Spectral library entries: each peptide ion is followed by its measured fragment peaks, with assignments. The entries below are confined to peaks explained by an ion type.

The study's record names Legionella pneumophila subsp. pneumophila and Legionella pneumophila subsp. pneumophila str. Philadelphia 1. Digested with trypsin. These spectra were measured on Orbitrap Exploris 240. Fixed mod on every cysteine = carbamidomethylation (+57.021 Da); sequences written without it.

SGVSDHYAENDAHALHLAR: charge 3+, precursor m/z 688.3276
145.061, 11% (b2);
175.119, 44% (y1);
181.108, 11% (internal-AH-CO);
209.103, 25% (internal-AH);
244.130, 13% (b3);
246.156, 16% (y2);
253.094, 10% (internal-DH);
322.188, 8% (internal-HAL);
340.125, 18% (internal-SDH);
359.239, 21% (y3);
409.241, 36% (y7++);
444.762, 29% (y8++);
496.298, 56% (y4);
583.248, 20% (b6);
588.231, 8% (b11++);
609.383, 53% (y5);
659.335, 20% (y12++);
659.834, 29% (y12++ M+1);
680.422, 100% (y6);
682.662, 11% (parent-NH3+++);
692.293, 10% (b13++);
728.306, 18% (b7-H2O);
740.872, 15% (y13++);
746.318, 16% (b7);
809.395, 7% (y14++);
809.897, 14% (y14++ M+1);
888.518, 11% (y8);
946.388, 9% (b9);
1175.449, 16% (b11);
1246.504, 18% (b12)
Certainty: secure